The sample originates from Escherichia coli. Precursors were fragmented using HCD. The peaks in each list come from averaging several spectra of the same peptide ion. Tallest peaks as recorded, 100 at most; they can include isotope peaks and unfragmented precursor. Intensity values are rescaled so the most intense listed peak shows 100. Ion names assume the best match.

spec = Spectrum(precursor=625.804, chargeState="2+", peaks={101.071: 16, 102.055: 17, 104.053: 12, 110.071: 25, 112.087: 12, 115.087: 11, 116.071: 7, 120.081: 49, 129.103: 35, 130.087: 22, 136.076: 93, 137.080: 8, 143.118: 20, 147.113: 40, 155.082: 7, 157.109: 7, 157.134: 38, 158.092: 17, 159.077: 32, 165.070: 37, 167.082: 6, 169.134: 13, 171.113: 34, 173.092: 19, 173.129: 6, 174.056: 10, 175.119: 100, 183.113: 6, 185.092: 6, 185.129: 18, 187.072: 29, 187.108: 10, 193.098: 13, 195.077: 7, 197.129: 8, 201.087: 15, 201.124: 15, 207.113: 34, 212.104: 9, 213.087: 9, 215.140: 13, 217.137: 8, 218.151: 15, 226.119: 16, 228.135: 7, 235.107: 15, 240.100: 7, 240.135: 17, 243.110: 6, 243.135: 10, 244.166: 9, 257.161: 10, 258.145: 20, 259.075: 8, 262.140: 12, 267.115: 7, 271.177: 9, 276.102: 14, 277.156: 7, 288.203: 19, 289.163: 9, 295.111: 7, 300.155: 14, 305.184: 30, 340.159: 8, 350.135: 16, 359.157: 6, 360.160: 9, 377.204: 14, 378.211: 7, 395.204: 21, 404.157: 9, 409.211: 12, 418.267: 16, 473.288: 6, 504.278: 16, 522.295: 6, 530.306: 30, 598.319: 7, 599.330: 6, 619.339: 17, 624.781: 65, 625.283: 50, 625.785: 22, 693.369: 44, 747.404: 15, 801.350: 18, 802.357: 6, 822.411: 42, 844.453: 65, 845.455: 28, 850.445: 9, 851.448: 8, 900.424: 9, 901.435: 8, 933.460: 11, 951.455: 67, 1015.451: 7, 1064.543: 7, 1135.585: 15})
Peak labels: 175.119 y1, 288.203 y2, 473.288 y4, 530.306 y5, 693.369 y6, 822.411 y7, 951.455 y8, 1064.543 y9, 1135.585 y10, 187.072 b2, 300.155 b3, 157.109 y1-18, 158.092 y1-17, 271.177 y2-17, 159.077 a2, 243.110 internal GNA, 350.135 internal EYG, 102.055 E immonium, 112.087 R-17 immonium, 136.076 Y immonium, 137.080 Y immonium 13C
Possible identities:
1. DAIEEYGNAIR, firm, 99%
Molecular formula: C53H83N15O20 | Calculated mass: 1249.5939 Da | Intensity explained: 32% | Bonds covered: 9 of 10 | Source protein: Isocitrate dehydrogenase kinase/phosphatase (aceK, P11071) | Location: 436-446 | Residues the ladder does not order: N8-A9